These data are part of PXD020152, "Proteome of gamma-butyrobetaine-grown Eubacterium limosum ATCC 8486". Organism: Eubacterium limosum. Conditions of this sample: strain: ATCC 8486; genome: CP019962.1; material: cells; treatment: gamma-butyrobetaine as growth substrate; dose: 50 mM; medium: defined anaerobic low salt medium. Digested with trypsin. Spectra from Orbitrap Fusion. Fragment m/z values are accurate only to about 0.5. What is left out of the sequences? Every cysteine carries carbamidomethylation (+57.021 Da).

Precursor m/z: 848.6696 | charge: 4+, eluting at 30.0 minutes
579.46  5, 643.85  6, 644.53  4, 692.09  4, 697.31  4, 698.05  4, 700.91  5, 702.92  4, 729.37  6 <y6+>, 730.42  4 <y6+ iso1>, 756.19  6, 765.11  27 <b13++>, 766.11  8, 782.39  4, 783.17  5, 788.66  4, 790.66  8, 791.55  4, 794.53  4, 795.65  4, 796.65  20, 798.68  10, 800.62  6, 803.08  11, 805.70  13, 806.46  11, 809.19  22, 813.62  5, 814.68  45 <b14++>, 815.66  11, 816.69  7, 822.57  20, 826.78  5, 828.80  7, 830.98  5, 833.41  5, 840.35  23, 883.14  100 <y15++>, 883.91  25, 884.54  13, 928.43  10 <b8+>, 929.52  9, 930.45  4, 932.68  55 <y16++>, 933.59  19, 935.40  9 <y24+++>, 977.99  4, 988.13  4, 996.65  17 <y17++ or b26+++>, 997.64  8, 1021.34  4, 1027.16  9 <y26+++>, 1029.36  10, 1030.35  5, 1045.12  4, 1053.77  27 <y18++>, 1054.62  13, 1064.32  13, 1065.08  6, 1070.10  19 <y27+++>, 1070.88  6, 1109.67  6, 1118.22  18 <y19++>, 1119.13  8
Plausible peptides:
1. ALEM(+15.99)KPLETQENQVANWEYATTVPVKDDR | confident
PTMs: oxidation on M4; Chemical formula: C147H231N39O51S; Monoisotopic mass: 3390.6402 Da; Precursor error: +2.7 ppm; Cleavages seen: 9 of 28; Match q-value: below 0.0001; Protein match: Pyruvate:ferredoxin oxidoreductase (nifJ, A0AAC9W427); Residues: 763-791